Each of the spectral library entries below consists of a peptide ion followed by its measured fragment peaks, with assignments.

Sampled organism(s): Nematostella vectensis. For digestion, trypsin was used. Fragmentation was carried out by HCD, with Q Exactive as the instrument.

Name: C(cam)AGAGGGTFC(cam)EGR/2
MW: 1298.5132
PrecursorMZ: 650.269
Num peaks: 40
97.7247 8
101.0718 5 internal AG-CO
110.0720 16
113.0716 12
120.0659 5
129.0661 7 internal AG
129.1028 29
133.0436 34 a1
136.0762 14
141.0664 22
147.0769 11
147.1131 5
159.0592 7
175.1198 13 y1
187.0540 9
204.0809 91 a2
229.0933 7
232.0759 59 b2
232.1411 15 y2
272.0716 5
272.1725 48
289.0973 100 b3
332.1398 12 a4
360.1367 13 b4
361.1844 6 y3
511.5635 7
521.2155 11 y4
641.2577 7 precursor-H2O++
668.2861 15 y5
715.3326 7
737.3434 7
766.8425 5
769.3351 9 y6
816.3753 10
826.3484 16 y7
883.3745 27 y8
940.3966 87 y9
1011.4342 23 y10
1068.4547 82 y11
1139.4800 6
Conf.: high, 99%